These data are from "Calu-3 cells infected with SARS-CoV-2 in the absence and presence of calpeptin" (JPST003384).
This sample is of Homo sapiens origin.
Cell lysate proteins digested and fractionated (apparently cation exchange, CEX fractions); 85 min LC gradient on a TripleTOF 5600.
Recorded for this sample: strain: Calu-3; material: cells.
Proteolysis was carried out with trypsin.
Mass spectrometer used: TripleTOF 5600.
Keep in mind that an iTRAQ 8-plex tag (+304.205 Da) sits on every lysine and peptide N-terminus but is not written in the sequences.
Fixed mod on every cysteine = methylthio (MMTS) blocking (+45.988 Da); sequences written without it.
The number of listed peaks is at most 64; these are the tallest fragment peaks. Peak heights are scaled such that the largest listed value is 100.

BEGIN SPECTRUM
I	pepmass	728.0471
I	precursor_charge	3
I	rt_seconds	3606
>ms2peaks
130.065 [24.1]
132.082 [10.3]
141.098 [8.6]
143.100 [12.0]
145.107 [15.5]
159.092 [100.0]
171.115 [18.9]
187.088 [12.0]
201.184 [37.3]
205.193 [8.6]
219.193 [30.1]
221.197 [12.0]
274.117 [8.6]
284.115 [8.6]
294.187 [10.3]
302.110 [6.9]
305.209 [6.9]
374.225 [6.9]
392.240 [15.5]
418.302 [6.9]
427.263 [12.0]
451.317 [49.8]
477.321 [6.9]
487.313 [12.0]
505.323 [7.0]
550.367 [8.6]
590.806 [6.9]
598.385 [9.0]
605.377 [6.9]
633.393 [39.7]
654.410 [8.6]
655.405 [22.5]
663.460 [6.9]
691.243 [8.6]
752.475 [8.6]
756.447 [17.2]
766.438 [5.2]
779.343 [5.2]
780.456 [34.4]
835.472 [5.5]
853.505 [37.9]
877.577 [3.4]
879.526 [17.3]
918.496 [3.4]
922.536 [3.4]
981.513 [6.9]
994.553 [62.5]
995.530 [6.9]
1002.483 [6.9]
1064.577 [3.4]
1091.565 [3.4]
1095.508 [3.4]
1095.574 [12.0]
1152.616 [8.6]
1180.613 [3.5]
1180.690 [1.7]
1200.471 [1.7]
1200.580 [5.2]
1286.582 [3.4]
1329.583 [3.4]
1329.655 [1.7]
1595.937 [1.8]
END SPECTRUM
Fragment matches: [(159.092, "immonium W"), (274.117, "internal DW-CO"), (302.110, "internal DW"), (305.209, "intact tag"), (392.240, "b1"), (427.263, "y5^2"), (451.317, "y1"), (487.313, "b2-H2O"), (505.323, "b2"), (598.385, "y2"), (633.393, "b3"), (655.405, "y3"), (756.447, "y4"), (780.456, "b4"), (853.505, "y5"), (879.526, "b5"), (994.553, "b6"), (1091.565, "parent^2"), (1180.613, "b7"), (1286.582, "y8-NH3")]
Peptide matches:
1. SIQFVDWCPTGFK (prob. 99%)
Modifications: only the fixed ones; Chemical formula: C87[13C]14H152N22[15N]2O25S2; Mass error: -0.8 ppm; Matched intensity: 56%; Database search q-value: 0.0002; Precursor neutral mass: 2181.119 Da; Stretches of unproven order: none